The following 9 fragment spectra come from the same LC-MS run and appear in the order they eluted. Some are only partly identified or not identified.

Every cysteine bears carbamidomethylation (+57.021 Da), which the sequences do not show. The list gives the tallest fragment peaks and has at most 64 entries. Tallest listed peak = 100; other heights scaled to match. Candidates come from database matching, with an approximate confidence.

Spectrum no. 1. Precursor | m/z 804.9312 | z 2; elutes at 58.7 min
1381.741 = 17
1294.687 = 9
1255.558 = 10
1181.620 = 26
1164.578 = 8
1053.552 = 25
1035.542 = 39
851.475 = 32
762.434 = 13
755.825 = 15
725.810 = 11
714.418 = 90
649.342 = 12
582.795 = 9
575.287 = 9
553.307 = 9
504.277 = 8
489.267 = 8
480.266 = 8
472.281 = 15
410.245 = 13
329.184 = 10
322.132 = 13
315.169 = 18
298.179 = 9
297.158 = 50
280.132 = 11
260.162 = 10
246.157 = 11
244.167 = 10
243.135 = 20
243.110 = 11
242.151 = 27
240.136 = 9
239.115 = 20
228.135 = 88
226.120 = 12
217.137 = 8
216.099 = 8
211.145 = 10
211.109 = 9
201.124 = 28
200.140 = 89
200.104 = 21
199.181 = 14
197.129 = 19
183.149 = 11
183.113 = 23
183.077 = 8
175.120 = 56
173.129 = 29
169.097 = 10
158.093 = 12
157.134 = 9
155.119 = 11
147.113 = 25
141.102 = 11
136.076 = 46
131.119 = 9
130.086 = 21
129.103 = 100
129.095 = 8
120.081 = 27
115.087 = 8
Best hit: NISIQW[Oxidation]HPLSLER 75%
Fragment ions: 714.418 [y6] | 200.140 [a2] | 228.135 [b2] | 175.120 [y1] | 297.158 [b3-H2O] | 1035.542 [y8-H2O] | 851.475 [y7] | 173.129 [int IS-CO] | 201.124 [int IS] | 242.151 [int IQ] | 1181.620 [y9] | 1053.552 [y8] | 183.113 [int IS-H2O] | 243.135 [int LE] | 315.169 [b3] | 1381.741 [y11] | 410.245 [b4-H2O] | 158.093 [y1-NH3] | 183.149 [int PL-CO] | 329.184 [int SIQ] | 211.145 [int PL] | 1294.687 [y10] | 582.795 [y9-NH3(2+)] | 211.109 [b2-NH3] | 298.179 [int PLS] | 504.277 [y4] | 1164.578 [y9-NH3]

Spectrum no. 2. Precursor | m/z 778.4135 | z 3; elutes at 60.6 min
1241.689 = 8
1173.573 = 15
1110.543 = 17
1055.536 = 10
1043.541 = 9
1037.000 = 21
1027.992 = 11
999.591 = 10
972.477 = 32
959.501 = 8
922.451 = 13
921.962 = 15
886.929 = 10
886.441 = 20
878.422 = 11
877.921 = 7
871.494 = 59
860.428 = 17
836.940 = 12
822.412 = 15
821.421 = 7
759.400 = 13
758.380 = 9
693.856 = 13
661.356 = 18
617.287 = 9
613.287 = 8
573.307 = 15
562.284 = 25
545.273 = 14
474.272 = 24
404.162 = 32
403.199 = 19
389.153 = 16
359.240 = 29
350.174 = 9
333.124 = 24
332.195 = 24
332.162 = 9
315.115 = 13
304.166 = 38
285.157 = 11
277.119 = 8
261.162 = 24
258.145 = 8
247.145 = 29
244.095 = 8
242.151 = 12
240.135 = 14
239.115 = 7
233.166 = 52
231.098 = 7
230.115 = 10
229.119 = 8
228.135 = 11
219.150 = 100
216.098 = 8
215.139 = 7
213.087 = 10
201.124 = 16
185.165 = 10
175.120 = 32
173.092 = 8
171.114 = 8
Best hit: FVGLNEGTCLNQKPIVTEGQK at M+1 90%
Formula: C101H166N28O33S
Bond coverage: 9 of 20
Species: Kuenenia stuttgartiensis
Fragment ions: 219.150 [a2] | 871.494 [y8] | 304.166 [b3] | 247.145 [b2] | 562.284 [y5] | 332.195 [y3] | 661.356 [y6] | 836.940 [y15(2+)] | 285.157 [int GLN] | 999.591 [y9] | 1043.541 [y19(2+)] | 258.145 [y2-NH3] | 1241.689 [y11]

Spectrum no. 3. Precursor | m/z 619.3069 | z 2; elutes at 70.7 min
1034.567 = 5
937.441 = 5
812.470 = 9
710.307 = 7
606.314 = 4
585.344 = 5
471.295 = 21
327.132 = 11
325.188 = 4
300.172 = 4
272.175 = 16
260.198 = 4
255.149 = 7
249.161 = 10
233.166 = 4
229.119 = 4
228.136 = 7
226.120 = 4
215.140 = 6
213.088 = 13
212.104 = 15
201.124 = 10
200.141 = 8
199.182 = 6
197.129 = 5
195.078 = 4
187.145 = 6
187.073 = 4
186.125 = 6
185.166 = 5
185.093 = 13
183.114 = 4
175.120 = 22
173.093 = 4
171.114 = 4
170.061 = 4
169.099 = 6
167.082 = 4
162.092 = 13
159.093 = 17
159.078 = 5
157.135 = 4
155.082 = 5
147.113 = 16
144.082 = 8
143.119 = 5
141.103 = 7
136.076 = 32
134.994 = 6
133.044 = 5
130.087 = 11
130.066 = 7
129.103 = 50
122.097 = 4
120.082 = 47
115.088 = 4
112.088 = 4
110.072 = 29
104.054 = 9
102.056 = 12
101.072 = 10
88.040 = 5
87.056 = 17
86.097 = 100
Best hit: unknown

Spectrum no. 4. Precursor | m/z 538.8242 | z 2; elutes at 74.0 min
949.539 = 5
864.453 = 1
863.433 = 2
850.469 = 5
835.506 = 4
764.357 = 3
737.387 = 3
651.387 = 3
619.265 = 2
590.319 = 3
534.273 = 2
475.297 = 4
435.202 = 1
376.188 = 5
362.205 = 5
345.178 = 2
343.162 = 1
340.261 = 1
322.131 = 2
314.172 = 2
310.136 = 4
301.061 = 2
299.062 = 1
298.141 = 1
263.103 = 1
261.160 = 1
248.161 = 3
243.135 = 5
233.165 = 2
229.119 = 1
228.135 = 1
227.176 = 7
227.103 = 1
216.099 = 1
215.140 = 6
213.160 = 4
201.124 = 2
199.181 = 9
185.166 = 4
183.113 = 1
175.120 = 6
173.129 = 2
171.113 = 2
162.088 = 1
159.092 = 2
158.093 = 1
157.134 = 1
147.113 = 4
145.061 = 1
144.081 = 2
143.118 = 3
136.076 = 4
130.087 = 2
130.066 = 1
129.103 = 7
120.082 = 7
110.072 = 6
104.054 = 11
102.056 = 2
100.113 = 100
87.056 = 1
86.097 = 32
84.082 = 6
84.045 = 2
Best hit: unknown

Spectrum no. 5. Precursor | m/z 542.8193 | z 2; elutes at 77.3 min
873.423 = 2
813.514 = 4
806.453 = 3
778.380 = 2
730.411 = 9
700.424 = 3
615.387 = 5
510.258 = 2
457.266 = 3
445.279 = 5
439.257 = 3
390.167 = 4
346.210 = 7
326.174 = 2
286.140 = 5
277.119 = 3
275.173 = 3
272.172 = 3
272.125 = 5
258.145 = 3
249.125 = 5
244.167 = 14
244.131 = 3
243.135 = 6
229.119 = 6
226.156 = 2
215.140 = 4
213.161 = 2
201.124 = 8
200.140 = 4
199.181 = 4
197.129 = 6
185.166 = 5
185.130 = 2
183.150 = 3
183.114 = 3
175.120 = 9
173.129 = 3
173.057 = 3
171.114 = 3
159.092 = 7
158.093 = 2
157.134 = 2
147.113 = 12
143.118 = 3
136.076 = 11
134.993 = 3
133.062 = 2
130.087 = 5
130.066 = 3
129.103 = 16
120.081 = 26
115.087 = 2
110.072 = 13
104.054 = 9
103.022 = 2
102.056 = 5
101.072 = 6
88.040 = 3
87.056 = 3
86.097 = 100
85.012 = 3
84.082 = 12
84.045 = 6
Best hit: N[Deamidated]GVLEITLPK 65%; or QIIDGLVAQK 20%
Fragment ions (top candidate): 86.097 [imm. L/I] | 129.103 [y1-H2O] | 244.167 [y2] | 147.113 [y1] | 84.082 [imm. K-NH3] | 84.045 [imm. E-H2O] | 130.087 [y1-NH3] | 102.056 [imm. E] | 272.125 [b3] | 813.514 [y7] | 88.040 [a1] | 173.057 [b2] | 244.131 [a3] | 457.266 [int LEIT] | 700.424 [y6] | 226.156 [y2-H2O]

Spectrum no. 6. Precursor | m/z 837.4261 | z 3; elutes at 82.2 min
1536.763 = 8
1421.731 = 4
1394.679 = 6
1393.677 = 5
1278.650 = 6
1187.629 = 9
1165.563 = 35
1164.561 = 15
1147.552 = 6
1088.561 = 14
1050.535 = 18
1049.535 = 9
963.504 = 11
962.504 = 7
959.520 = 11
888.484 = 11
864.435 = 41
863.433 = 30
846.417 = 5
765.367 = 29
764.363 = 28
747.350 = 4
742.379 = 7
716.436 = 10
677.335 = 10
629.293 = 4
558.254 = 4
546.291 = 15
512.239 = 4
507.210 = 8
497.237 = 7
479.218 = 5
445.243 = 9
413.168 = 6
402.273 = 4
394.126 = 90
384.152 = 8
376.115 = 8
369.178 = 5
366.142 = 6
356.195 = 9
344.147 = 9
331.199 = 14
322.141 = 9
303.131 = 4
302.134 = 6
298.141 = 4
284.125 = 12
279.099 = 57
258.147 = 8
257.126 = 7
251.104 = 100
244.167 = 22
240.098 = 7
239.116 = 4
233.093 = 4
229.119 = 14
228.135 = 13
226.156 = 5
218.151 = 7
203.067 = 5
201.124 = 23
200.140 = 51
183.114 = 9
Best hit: NIQQSGLMVDSFVEAGDGKEALAK at M+3 65%; or NIQQ[Deamidated]SGLMVDSFVEAGDGKEALAK at M+2 20%
Species: Kuenenia stuttgartiensis
Fragment ions (top candidate): 200.140 [a2] | 201.124 [y2-NH3] | 1088.561 [y11] | 228.135 [b2] | 959.520 [y10] | 888.484 [y9] | 716.436 [y7] | 356.195 [b3] | 1187.629 [y12] | 1536.763 [y15] | 218.151 [y2] | 1421.731 [y14] | 402.273 [y4]

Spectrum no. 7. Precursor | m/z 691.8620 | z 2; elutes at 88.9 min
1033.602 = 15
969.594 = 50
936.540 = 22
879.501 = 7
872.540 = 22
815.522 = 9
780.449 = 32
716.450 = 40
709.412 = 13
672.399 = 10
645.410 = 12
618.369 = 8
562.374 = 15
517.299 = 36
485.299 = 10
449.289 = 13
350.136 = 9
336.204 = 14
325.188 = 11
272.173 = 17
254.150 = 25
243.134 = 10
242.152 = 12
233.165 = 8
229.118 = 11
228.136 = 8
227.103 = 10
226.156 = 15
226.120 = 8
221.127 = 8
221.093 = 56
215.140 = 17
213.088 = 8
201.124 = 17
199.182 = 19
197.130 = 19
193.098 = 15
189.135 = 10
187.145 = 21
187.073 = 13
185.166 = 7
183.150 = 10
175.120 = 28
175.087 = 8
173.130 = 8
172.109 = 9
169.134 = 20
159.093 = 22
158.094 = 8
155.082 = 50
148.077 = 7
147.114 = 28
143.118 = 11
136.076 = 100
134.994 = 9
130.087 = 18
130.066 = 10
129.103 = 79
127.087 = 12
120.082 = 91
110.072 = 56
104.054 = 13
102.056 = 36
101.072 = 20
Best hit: YGEPGVAM[Oxidation]LLFR[Methyl] 85%
Formula: C64H99N15O17S
Bond coverage: 9 of 11
Species: Kuenenia stuttgartiensis
Fragment ions: 136.076 [imm. Y] | 120.082 [imm. F] | 221.093 [b2] | 969.594 [y9-CH4SO] | 716.450 [y6-CH4SO] | 517.299 [y9(2+)] | 102.056 [imm. E] | 780.449 [y6] | 254.150 [int PGV] | 872.540 [y8-CH4SO] | 936.540 [y8] | 562.374 [y4] | 193.098 [a2] | 336.204 [y2] | 104.054 [imm. M] | 709.412 [y5] | 449.289 [y3] | 645.410 [y5-CH4SO] | 325.188 [int PGVA] | 485.299 [y9-CH4SO(2+)] | 189.135 [y1] | 172.109 [y1-NH3] | 350.136 [b3] | 815.522 [y7-CH4SO] | 228.136 [int GVA]

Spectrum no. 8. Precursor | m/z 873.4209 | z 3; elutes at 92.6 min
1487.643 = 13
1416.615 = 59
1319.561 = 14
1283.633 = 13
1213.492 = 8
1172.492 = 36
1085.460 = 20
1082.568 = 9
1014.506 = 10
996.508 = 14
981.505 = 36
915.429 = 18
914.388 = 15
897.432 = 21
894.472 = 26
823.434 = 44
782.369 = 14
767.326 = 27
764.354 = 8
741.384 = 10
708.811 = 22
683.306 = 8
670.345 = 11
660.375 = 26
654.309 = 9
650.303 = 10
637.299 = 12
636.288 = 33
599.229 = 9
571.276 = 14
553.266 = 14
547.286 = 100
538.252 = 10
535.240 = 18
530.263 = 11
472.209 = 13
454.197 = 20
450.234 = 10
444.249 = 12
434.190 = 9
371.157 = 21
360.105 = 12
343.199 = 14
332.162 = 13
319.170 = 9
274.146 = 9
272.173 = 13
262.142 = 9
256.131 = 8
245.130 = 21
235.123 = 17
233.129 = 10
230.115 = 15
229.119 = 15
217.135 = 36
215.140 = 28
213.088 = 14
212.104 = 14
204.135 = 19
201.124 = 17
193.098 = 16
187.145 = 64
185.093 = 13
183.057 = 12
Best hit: TIQTP[Oxidation]ASDTVVAPFSGNFMTTDDGK at M+2 80%; or TIQTPASDTVVAP[Oxidation]FSGNFMTTDDGK at M+2 20%
Species: Kuenenia stuttgartiensis
Fragment ions (top candidate): 187.145 [a2] | 1416.615 [y13] | 1172.492 [y11] | 636.288 [y6] | 215.140 [b2] | 767.326 [y7] | 708.811 [y13(2+)] | 1085.460 [y10] | 204.135 [y2] | 535.240 [y5] | 914.388 [y8] | 1319.561 [y12] | 343.199 [b3] | 332.162 [int PFS] | 1487.643 [y14] | 444.249 [b4] | 434.190 [y4]

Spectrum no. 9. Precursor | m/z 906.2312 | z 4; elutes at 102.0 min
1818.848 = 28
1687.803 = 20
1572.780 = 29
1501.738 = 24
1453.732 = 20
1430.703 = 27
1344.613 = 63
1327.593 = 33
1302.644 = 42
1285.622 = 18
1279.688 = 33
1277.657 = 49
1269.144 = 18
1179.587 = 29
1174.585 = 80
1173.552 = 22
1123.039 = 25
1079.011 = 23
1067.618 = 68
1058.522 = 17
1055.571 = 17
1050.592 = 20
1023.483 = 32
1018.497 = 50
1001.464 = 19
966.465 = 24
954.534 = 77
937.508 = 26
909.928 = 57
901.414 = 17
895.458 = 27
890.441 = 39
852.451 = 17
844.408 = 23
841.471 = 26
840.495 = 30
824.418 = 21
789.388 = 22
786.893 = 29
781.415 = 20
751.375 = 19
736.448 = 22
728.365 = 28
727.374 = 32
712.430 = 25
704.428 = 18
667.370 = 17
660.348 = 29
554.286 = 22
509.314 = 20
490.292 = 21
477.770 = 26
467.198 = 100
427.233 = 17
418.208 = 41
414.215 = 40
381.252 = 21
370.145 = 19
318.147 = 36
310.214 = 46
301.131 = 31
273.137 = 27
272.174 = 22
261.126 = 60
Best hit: LIEKDIQNIPVLAQNIMDAAQQGVQTENKGEGR at M+1 99%
Formula: C153H258N46O53S
Bond coverage: 20 of 32
Species: Kuenenia stuttgartiensis
Fragment ions: 1174.585 [y11] | 954.534 [b8] | 1067.618 [b9] | 909.928 [y17(2+)] | 1018.497 [y9] | 1277.657 [y24(2+)] | 310.214 [int IPV] | 1302.644 [y12] | 418.208 [y4] | 890.441 [y8] | 1023.483 [y19(2+)] | 840.495 [b7] | 786.893 [y15(2+)] | 1572.780 [y15] | 660.348 [y6] | 1179.587 [y22(2+)] | 1818.848 [y17] | 1430.703 [y13] | 937.508 [b8-NH3] | 477.770 [b8(2+)] | 712.430 [b6] | 1123.039 [y21(2+)] | 1501.738 [y14] | 966.465 [y18(2+)] | 844.408 [y16(2+)] | 1079.011 [y20-NH3(2+)] | 789.388 [y7] | 381.252 [int PVLA] | 509.314 [int PVLAQ] | 1687.803 [y16] | 1050.592 [b9-NH3] | 751.375 [y14(2+)] | 1001.464 [y9-NH3] | 1285.622 [y12-NH3] | 1269.144 [y24-NH3(2+)] | 427.233 [int LAQN] | 901.414 [y17-NH3(2+)]

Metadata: Species listed for the study: Candidatus Kuenenia stuttgartensis and Candidatus Brocadia sapporoensis. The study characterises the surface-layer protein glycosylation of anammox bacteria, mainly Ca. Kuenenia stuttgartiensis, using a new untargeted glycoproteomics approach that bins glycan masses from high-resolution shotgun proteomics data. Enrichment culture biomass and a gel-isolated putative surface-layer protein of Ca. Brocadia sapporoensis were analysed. The sample: material: enrichment culture biomass. Cleaved with trypsin. Instrument: Q Exactive, HCD.